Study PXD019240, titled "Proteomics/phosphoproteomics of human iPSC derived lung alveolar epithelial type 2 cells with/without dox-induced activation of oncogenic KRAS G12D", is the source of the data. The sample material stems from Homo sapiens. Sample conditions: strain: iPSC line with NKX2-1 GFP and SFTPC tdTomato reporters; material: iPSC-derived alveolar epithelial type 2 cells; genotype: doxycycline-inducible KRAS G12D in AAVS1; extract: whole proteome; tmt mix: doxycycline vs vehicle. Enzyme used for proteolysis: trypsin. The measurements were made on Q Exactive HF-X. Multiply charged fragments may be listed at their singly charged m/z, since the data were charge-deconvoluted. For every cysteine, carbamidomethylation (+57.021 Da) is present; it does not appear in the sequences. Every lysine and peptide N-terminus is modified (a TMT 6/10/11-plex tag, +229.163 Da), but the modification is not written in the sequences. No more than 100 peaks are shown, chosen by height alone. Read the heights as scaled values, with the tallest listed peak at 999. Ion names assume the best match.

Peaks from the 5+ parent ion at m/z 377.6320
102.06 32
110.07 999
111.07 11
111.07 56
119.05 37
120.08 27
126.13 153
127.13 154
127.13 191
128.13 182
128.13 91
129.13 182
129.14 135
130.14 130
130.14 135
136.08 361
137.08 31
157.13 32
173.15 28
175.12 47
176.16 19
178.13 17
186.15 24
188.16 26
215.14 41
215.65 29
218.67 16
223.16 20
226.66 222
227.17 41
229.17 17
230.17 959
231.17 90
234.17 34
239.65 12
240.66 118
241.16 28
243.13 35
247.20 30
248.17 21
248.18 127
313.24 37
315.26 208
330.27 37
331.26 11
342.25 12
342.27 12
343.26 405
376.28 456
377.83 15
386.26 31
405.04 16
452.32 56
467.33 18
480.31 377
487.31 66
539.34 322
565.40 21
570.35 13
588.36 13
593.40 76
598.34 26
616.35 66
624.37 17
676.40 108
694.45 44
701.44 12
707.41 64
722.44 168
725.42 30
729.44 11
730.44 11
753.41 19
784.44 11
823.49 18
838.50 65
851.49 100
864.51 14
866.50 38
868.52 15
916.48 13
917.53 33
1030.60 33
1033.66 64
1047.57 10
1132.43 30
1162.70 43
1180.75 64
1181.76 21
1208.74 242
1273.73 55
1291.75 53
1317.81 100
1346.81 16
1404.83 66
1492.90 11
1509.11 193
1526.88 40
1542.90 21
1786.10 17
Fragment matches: y2 at 539.34, y3 at 676.40, y4 at 1033.66, y5 at 1162.70, y6 at 1291.75, y7 at 1404.83, b1 at 343.26, b2 at 480.31, b2²⁺ at 240.66, b3 at 593.40, b4 at 722.44, b5 at 851.49, b6 at 1208.74, y6-H2O at 1273.73, a1 at 315.26, a2 at 452.32, a3 at 565.40, a4 at 694.45, a5 at 823.49, a6 at 1180.75, int. LE-CO at 215.14, int. LE at 243.13, int. EK at 487.31, int. EEK-H2O at 598.34, int. EEK at 616.35, int. EKH at 624.37, int. LEEK at 729.44, int. EEKH at 753.41, immonium E at 102.06, immonium H at 110.07, immonium Y at 136.08, cleaved tag at 230.17, reporter at 126.13, reporter at 127.13, reporter at 127.13, reporter at 128.13, reporter at 128.13, reporter at 129.13, reporter at 129.14, reporter at 130.14, reporter at 130.14, immonium H iso1 at 111.07, immonium Y iso1 at 137.08, cleaved tag iso1 at 231.17, b2²⁺ iso1 at 241.16, a6 iso1 at 1181.76
Putative peptide: IHLEEKHYK (firm)
Modified residues: only the fixed ones; Calculated monoisotopic mass: 1883.1238 Da; Precursor mass error: -0.1 ppm; Matched intensity: 75%; Backbone bonds with an ion: 7 of 8; Protein match: Zinc finger protein 691 (ZNF691, Q5VV52); Taxon: Homo sapiens; Neutral mass: 1883.124 Da; Order taken from the database: Y8-K9